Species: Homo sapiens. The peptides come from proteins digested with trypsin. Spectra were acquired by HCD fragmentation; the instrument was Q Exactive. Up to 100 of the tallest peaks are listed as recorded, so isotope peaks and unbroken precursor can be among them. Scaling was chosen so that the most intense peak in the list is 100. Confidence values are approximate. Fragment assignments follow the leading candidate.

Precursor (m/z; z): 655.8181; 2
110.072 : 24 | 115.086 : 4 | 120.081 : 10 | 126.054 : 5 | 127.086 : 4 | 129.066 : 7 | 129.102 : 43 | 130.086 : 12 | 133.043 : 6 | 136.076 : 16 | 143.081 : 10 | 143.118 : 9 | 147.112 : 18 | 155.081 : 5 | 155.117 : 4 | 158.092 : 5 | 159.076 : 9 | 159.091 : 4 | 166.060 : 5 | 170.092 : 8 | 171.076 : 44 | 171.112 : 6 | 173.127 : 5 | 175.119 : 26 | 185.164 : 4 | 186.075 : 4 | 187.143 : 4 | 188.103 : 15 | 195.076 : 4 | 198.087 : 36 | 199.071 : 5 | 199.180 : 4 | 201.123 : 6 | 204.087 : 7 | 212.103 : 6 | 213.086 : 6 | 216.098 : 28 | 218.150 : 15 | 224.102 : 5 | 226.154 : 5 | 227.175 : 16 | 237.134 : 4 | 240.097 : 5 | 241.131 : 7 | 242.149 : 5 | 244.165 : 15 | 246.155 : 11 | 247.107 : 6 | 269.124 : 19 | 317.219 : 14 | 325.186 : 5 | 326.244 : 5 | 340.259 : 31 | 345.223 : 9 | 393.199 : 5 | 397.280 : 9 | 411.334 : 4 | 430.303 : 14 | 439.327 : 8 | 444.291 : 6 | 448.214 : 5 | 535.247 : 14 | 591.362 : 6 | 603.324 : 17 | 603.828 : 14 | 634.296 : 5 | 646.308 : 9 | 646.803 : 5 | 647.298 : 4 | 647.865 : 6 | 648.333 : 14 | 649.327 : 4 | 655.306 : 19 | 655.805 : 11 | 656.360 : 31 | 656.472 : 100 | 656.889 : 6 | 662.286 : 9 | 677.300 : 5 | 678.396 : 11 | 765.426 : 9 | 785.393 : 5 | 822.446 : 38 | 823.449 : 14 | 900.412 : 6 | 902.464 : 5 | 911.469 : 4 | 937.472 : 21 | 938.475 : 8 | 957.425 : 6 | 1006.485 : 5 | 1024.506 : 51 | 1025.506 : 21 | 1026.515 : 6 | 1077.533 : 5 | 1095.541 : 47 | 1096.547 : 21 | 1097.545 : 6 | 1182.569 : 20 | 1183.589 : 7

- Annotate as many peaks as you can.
  imm(F) 120.081; b1 129.066; y1-NH3 158.092; y1 175.119; a2 188.103; b2-H2O 198.087; b2 216.098; y2 246.155; b3-H2O 269.124; y3 345.223; y4 444.291; y5 591.362; y6 678.396; y7 765.426; y8 822.446; y8 M+1 823.449; y9 937.472; y9 M+1 938.475; y10-H2O 1006.485; y10 1024.506; y10 M+1 1025.506; y10 M+2 1026.515; y11-H2O 1077.533; y11 1095.541; y11 M+1 1096.547; y11 M+2 1097.545; y12 1182.569

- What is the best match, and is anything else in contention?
  [Carbamidomethyl]-ASASDGSSFVVAR
Estimated confidence: probable, 85%

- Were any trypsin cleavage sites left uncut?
  None present.

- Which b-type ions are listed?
  b1 and b2.

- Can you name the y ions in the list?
  y1, y2, y3, y4, y5, y6, y7, y8, y9, y10, y11 and y12.

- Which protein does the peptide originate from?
  Golgi-associated plant pathogenesis-related protein 1 (GLIPR2, Q9H4G4), residues 120 to 132.